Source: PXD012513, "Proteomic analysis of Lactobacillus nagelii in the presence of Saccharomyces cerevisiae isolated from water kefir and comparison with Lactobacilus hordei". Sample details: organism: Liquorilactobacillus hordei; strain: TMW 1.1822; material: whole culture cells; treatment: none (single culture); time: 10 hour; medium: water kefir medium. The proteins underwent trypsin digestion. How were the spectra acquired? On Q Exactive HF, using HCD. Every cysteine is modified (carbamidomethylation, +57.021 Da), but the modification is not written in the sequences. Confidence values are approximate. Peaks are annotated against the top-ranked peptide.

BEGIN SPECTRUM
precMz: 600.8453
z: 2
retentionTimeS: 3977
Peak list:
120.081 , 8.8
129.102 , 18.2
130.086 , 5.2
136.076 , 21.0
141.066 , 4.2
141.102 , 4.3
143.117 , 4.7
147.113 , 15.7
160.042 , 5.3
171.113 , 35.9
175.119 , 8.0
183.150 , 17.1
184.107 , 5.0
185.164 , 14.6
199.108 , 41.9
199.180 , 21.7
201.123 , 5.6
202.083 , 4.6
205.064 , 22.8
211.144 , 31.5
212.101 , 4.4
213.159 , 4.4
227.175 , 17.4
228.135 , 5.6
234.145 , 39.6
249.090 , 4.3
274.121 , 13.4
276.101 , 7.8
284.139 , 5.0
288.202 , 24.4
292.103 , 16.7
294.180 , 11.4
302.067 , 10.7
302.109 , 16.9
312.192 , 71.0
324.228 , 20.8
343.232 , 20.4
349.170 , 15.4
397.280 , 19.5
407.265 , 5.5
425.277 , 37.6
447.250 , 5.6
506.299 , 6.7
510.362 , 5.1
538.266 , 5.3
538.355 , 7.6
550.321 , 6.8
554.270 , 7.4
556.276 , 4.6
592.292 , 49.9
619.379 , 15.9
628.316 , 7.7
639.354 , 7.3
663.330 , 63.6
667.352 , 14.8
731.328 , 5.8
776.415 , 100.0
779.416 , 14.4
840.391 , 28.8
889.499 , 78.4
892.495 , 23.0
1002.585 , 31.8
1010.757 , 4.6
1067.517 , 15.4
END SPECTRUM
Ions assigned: y8+ (776.415), y9+ (889.499), b3+ (312.192), y7+ (663.330), y6+ (592.292), b2+ (199.108), y2+ (234.145), b4+ (425.277), a2+ (171.113), y10+ (1002.585), PI internal (211.144), II-CO internal (199.180), PII internal (324.228), a4+ (397.280), y1-H2O+ (129.102), II internal (227.175), PI-CO internal (183.150), y1+ (147.113), y3+ (349.170), b3-H2O+ (294.180), b5+ (538.355), y11++ (550.321), b4-H2O+ (407.265), y1-NH3+ (130.086), a5+ (510.362)
Rank 1: TPIILAGSVDSK 99%
Chemical formula: C53H93N13O18
Monoisotopic mass: 1199.6762 Da
Mass error: -0.1 ppm
Matched intensity: 65%
Backbone bonds with an ion: 9 of 11
Observed mass: 1199.676 Da
Order not fixed by the main ion series: G7-V9